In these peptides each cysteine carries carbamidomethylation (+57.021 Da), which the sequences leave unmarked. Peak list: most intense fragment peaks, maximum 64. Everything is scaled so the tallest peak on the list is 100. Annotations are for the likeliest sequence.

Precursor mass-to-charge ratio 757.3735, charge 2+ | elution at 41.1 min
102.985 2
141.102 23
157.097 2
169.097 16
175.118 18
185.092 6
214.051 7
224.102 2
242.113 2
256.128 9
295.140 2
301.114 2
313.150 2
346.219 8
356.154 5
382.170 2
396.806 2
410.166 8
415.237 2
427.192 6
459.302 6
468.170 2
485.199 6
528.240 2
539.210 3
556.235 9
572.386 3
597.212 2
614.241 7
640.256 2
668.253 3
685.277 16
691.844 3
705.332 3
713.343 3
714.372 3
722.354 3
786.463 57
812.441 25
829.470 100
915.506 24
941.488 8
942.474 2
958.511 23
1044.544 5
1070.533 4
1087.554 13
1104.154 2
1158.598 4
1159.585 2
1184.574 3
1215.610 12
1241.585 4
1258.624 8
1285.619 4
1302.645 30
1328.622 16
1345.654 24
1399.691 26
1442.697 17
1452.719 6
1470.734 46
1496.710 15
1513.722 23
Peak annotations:
175.118: y1
346.219: y2
459.302: y3
572.386: y4
829.470: y6
415.237: y6^2
958.511: y7
1087.554: y8
1258.624: y10
1345.654: y11
1442.697: y12
169.097: b2
256.128: b3
313.150: b4
427.192: b5
556.235: b6
685.277: b7
812.441: y6-NH3
941.488: y7-NH3
1070.533: y8-NH3
1184.574: y9-NH3
1241.585: y10-NH3
1328.622: y11-NH3
713.343: y12-NH3^2
295.140: b4-H2O
410.166: b5-NH3
539.210: b6-NH3
668.253: b7-NH3
141.102: a2
528.240: a6
157.097: int(PS-CO)
185.092: int(PS)
224.102: int(PSG-H2O)
242.113: int(PSG)
301.114: int(GNE)
356.154: int(PSGN)
485.199: int(PSGNE)
614.241: int(PSGNEE)
Interpretation: APSGNEEPCLLK(carb)R
Assignment confidence: highly likely
Close rivals: none found
Chemical formula: C62H104N20O22S
Theoretical neutral mass: 1512.7355 Da
Precursor error: -2.0 ppm
Intensity explained: 59%
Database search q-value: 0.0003
Precursor neutral mass: 1512.732 Da
Order not fixed by the main ion series: P8-C9

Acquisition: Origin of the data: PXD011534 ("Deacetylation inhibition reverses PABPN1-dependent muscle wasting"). The sample was sourced from Mus musculus. Sample details: genotype: PABPN1 knockdown (shRNA); extract: acetyl-lysine peptide enrichment. Proteins were digested with trypsin. Instrument used: Q Exactive.